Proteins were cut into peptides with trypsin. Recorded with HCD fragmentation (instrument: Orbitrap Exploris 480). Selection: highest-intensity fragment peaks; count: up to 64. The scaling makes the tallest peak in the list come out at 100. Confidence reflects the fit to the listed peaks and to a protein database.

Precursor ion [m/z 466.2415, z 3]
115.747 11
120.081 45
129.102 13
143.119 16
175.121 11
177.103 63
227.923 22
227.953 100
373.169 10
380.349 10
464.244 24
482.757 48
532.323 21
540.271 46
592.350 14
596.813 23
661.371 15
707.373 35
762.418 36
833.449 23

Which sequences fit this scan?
{"GFLDGSLDKSTTR": "almost certain"}

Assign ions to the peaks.
F immonium 120.081
y1 175.121
a2 177.103
y4 464.244
y9++ 482.757
y10++ 540.271
y5 592.350
y11++ 596.813
y6 707.373

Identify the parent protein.
Cytochrome P450 20A1 (GW7_08024, G5B876, Heterocephalus glaber), residues 216 to 228 (other genes whose proteins hold it: 1).

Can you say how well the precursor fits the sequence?
The error is +2.3 ppm, given a calculated m/z of 466.2404.